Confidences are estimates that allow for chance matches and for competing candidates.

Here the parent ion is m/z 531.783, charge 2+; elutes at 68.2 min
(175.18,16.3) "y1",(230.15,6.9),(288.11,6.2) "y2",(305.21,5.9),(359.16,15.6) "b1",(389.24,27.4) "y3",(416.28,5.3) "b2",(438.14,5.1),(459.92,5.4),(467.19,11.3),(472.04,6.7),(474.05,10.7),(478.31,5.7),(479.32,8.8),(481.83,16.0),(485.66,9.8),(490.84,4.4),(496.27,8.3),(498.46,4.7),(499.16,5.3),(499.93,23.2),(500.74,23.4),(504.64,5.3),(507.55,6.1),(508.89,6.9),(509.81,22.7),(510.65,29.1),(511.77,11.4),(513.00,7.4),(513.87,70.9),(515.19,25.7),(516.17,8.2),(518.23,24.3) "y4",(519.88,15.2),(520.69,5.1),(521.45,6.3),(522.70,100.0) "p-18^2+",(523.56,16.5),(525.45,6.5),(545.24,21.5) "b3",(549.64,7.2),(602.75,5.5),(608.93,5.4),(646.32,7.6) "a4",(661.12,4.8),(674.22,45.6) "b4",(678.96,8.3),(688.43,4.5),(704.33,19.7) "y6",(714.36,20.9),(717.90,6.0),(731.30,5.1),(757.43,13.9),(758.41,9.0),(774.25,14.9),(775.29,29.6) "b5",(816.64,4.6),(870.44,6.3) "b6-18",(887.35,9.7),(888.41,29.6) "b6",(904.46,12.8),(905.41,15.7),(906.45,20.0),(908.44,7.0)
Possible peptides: {"(+229.16)-EGEETLR": 0.98}
Mods: a TMT 6/10/11-plex tag on the N-terminus
Chemical formula: C41[13C]4H76N11[15N]O17
Intensity explained: 38%
Backbone bonds with an ion: 6 of 6
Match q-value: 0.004
Source protein: Kynureninase (Kynu, P70712)
Protein positions: 194-200
Observed mass: 1061.551 Da
Order not fixed by the main ion series: none

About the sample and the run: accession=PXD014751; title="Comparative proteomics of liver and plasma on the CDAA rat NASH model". Material from Rattus norvegicus was analysed. The protein sample was treated with trypsin for digestion. Peptides were fragmented with CID and the spectra were recorded on Orbitrap Fusion Lumos. Fragment masses are of low resolution, good to about 0.5 m/z.